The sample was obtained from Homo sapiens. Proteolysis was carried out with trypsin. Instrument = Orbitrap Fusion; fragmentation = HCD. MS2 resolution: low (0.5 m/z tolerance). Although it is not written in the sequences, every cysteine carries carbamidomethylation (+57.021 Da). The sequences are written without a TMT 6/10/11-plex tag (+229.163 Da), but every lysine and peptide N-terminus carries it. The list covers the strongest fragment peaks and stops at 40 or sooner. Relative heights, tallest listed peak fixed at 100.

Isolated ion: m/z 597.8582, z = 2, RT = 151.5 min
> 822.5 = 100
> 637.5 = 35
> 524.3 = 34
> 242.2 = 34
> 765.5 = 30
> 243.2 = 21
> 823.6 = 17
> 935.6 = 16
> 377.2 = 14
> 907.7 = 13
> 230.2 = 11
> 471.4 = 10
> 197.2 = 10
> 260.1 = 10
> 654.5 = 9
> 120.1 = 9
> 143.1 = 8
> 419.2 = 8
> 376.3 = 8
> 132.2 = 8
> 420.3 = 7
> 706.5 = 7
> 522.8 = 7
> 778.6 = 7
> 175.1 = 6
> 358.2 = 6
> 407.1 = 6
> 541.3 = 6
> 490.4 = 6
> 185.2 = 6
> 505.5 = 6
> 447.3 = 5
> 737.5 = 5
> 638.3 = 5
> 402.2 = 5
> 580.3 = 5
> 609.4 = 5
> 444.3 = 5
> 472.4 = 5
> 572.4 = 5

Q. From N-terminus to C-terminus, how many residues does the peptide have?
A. Length: 8 residues.

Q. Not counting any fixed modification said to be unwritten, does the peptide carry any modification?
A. None to report.

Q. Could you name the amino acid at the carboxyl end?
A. L/I (leucine or isoleucine).

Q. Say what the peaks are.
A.
y1	132.2
y2	260.1
b1	377.2
b2	524.3
b3	637.5
b4	765.5
b5	822.5
b6	935.6
y2-H2O	242.2
y6-NH3	654.5
a3	609.4
a4	737.5
a6	907.7
immonium F	120.1
b3 M+1	638.3
b5 M+1	823.6

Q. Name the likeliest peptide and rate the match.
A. FFLQGIQL
Reliability: 0.99

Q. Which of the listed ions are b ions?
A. b1, b2, b3, b4, b5 and b6.